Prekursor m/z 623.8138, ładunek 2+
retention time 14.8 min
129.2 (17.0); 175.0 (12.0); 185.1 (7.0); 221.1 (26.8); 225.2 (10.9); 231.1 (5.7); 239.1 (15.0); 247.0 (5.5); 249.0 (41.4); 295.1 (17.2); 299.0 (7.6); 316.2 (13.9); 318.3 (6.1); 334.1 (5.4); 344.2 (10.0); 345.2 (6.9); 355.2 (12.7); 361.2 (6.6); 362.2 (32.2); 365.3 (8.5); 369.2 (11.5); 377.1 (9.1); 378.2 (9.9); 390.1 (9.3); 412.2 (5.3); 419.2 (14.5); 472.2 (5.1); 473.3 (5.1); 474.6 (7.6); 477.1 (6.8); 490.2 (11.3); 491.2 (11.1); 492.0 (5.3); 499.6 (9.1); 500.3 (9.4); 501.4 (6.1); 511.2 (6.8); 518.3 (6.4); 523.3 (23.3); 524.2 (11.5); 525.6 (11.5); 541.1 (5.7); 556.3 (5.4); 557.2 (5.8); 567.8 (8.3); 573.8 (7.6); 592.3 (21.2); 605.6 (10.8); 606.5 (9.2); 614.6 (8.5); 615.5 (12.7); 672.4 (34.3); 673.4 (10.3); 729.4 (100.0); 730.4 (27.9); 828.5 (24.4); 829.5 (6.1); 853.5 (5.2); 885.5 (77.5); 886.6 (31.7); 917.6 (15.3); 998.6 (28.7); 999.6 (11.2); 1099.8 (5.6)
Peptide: M[+15.9949]TIGVGPGQTNR
Assignment confidence: high
Modified residues: oxidation on M1 | Formula: C50H87N17O18S | Calculated mass: 1245.6136 Da | Matched intensity: 56% | Bond coverage: 8 of 11 | Protein's organism: Ruminiclostridium cellulolyticum | Measured neutral mass: 1245.613 Da
Fragment ions: y7 = 729.4, y9 = 885.5, b2 = 249.0, y6 = 672.4, b3 = 362.2, y9 13C = 886.6, y10 = 998.6, y7 13C = 730.4, a2 = 221.1, y8 = 828.5, b4 = 419.2, y1 = 175.0, y10 13C = 999.6, y6 13C = 673.4, b3-H2O = 344.2, b5-H2O or y4-H2O = 500.3, y3 = 390.1, y7++ = 365.3, b2-H2O = 231.1, y11 = 1099.8, a3 = 334.1

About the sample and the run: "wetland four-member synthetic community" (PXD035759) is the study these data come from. The sample: organism: Ruminiclostridium cellulolyticum + Desulfovibrio vulgaris + Methanospirillum hungatei + Methanosaeta concilii; strain: H10 + Hildenborough + JF-1 + GP6; material: cells (quad-culture cell pellet); medium: modified VM medium with 10 g/L cellulose. The proteins had been digested by trypsin. These are HCD spectra acquired on LTQ Orbitrap Elite. Expect fragment mass errors of up to 0.5 m/z.